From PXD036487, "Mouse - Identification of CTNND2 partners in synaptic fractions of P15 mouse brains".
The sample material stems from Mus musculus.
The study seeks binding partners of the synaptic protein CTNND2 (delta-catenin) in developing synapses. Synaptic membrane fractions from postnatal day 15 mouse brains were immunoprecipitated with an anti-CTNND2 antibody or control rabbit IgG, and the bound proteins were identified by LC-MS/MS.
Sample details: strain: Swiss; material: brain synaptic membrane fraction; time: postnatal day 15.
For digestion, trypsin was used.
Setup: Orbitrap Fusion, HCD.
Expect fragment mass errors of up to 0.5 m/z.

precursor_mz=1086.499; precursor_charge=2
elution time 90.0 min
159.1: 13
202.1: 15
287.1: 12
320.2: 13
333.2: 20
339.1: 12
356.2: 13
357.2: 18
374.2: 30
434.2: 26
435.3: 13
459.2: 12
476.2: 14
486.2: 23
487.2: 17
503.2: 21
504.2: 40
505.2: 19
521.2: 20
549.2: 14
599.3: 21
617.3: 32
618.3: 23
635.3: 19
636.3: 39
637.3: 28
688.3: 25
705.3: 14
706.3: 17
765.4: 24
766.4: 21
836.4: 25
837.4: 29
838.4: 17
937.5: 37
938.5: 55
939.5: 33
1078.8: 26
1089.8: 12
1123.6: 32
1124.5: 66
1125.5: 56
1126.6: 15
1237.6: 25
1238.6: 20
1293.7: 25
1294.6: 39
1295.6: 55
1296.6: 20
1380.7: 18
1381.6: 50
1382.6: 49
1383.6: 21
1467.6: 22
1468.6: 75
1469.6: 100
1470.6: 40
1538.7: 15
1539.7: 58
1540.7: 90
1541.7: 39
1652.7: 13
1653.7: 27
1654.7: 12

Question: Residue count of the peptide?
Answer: It contains 20 residues.

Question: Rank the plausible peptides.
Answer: SNGDFLASSGLWTAESDTWK - confident

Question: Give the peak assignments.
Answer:
Imm-W	159.1
b2	202.1
y2	333.2
b4-H2O	356.2
b4-NH3	357.2
b4	374.2
y3	434.2
b5-H2O	503.2
b5-NH3	504.2
b5	521.2
y4	549.2
b6-NH3	617.3
y5	636.3
b7-NH3	688.3
b7	705.3
y6	765.4
y7	836.4
y8	937.5
y9	1123.6
y11	1293.7
y12	1380.7
y13	1467.6
y14	1538.7

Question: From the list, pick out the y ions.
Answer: y2, y3, y4, y5, y6, y7, y8, y9, y11, y12, y13 and y14.

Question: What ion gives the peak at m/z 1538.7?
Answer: m/z 1538.7 is assigned as y14, that is, the last 14 residues (ASSGLWTAESDTWK), charge 1+.

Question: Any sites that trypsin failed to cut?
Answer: None were missed.